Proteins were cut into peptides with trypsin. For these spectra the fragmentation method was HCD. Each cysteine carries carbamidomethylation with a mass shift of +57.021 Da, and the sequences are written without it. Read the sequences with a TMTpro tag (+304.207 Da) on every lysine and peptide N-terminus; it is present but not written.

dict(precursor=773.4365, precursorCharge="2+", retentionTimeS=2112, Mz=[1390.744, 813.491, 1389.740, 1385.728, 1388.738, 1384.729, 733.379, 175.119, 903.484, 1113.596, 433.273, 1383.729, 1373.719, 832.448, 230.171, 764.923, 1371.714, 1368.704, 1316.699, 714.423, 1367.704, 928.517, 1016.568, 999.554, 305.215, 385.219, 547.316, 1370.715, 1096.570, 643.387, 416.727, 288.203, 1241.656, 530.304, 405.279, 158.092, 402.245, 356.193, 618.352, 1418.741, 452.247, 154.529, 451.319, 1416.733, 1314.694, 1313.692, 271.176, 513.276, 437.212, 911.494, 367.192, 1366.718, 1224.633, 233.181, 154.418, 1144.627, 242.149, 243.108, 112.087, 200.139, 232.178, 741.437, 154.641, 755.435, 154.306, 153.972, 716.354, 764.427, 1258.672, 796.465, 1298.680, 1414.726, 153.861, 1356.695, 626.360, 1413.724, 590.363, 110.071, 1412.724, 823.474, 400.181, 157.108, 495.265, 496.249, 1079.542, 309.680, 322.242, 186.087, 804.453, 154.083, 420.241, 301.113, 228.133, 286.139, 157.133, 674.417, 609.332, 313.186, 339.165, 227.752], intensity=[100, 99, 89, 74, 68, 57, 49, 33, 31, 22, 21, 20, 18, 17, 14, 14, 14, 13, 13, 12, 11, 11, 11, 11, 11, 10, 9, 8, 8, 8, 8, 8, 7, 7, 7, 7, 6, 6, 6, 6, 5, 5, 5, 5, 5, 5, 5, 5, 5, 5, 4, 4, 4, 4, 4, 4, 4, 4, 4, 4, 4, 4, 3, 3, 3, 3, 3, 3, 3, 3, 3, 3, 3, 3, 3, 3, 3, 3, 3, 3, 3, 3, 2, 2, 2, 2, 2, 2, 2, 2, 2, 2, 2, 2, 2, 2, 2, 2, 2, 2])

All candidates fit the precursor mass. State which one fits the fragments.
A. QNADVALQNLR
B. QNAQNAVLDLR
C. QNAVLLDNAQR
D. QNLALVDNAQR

Option A. Matched b and y ions: 19 for A, 9 for B, 7 for C and 5 for D.

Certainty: 99%
Fragment matches:
- y7, 813.491
- b4, 733.379
- y1, 175.119
- b6, 903.484
- y10, 1113.596
- b1, 433.273
- b5, 832.448
- precursor-17^2, 764.923
- y6, 714.423
- y8, 928.517
- b7, 1016.568
- y9, 999.554
- intact tag, 305.215
- y3-17, 385.219
- b2, 547.316
- y10-17, 1096.570
- y5, 643.387
- y2, 288.203
- y4, 530.304
- a1, 405.279
- y1-17, 158.092
- y3, 402.245
- LQN internal, 356.193
- b3, 618.352
- y2-17, 271.176
- y4-17, 513.276
- y8-17, 911.494
- b8, 1144.627
- immonium R-17, 112.087
- b4-17, 716.354
- precursor-18^2, 764.427
- b9, 1258.672
- y7-17, 796.465
- y5-17, 626.360
- a3, 590.363
- NADV internal, 400.181
- y1-18, 157.108
- a5, 804.453
- NAD internal, 301.113
- ADV internal, 286.139
- ALQ internal, 313.186